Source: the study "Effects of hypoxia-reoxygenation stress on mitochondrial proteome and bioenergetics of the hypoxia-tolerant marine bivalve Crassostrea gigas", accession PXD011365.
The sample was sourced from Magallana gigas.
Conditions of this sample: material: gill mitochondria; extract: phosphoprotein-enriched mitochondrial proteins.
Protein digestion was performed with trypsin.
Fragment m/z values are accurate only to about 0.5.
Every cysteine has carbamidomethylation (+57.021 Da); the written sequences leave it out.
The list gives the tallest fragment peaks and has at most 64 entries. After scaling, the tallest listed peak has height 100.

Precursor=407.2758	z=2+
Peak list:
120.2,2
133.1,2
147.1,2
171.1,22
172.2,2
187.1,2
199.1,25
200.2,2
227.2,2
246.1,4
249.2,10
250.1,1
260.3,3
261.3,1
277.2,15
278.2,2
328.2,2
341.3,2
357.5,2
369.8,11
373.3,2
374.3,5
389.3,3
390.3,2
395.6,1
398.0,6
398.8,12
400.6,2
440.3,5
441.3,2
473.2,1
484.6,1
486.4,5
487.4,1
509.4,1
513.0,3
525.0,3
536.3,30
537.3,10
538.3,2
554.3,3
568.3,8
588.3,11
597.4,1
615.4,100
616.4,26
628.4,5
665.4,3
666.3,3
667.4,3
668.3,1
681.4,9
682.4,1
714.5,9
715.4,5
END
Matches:
1) VVELLLK (probable, 85%)
2) VVEILLK (outside chance, 15%)
Mods: none
Elemental formula: C39H72N8O10
Calculated mass: 812.5371 Da
Explained intensity: 62%
Backbone bonds with an ion: 5 of 6
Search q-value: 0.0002
Precursor neutral mass: 812.537 Da
Order taken from the database: none
Peak labels (first sequence):
y1+	147.1
y2+	260.3
y4+	486.4
y5+	615.4
y6+	714.5
b2+	199.1
b5+	554.3
b6+	667.4
b5-H2O+	536.3
a2+	171.1
y4+ M+1	487.4
b5-H2O+ M+1	537.3
y5+ M+1	616.4
b6+ M+1	668.3
y6+ M+1	715.4